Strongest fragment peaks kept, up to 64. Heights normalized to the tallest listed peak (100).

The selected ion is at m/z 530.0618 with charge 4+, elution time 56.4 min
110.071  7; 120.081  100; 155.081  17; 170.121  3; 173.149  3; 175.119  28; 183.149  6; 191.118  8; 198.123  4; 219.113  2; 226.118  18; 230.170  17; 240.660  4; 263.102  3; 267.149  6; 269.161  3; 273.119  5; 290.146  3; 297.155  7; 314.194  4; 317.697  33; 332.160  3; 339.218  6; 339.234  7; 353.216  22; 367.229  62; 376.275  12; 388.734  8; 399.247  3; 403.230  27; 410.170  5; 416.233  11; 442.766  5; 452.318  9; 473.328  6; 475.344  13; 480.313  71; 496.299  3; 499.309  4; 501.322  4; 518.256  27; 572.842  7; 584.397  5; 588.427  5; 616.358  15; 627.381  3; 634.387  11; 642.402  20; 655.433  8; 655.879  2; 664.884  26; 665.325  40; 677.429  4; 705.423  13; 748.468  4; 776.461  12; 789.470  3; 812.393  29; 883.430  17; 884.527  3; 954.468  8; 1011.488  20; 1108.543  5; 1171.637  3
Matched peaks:
110.071	imm. H
120.081	imm. F
175.119	y1
230.170	intact tag
332.160	FPS internal
416.233	b2
442.766	y5^2
499.309	y6^2
501.322	a3
572.842	y7^2
616.358	y8^2
642.402	b4
655.879	y9-H2O^2
664.884	y9^2
789.470	b5
884.527	y5
Candidate: (+229.16)-DAILFPSFIHSQK(+229.16)R
P(correct): 50%
Also possible: (+229.16)-DALLFPSFIHSQK(+229.16)R (prob. 50%)
Leucine and isoleucine cannot be told apart here.
Measured neutral mass: 2116.218 Da
Another precursor seems to contribute: (+229.16)-HIPGAAFFDIDR, 3+, precursor 529.95. Ions: y2 290.146, y3 403.230, b2 480.313, y4 518.256, b4 634.387, y5 665.325, b5 705.423, b6 776.461, y6 812.393, y7 883.430, y8 954.468, y9 1011.488, y10 1108.543

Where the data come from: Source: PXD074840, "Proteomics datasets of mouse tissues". Sample organism: Mus musculus. Conditions of this sample: strain: C57BL/6N; sex: male and female mixed in TMT set. Proteins were digested with trypsin. Spectra were recorded on Orbitrap Exploris 240 using HCD fragmentation.